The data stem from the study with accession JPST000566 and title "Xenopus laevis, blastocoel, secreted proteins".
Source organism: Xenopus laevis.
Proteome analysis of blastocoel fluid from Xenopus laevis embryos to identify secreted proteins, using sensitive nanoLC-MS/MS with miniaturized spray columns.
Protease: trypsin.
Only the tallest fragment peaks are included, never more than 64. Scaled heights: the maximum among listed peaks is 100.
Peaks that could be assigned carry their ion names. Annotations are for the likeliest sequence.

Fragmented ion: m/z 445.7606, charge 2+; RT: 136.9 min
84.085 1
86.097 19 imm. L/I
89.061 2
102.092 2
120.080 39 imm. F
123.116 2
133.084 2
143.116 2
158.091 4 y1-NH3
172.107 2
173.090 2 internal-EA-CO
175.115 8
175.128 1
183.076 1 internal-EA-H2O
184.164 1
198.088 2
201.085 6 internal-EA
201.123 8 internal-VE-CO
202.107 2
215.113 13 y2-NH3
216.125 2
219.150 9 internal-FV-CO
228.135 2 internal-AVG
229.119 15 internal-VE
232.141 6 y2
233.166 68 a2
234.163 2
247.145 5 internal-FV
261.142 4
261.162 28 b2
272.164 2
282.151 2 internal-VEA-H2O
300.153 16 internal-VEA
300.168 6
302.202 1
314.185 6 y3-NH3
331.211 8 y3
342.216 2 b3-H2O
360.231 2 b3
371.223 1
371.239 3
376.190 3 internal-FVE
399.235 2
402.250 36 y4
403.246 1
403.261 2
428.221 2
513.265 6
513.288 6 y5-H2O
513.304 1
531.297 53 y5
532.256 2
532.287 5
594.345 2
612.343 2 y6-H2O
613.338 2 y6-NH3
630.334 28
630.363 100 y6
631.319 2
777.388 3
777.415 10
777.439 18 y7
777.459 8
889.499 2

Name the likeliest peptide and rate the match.
#1 LFVEAVGR: 99%

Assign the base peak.
It is y6 at m/z 630.363: the last 6 residues (VEAVGR), charge 1+.

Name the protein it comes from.
Phosphoglycerate kinase (pgk1.L, Q6DD48), residues 323 to 330 (not unique: other genes encoding it, 3).

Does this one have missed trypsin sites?
Zero.

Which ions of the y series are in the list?
y2, y3, y4, y5, y6 and y7.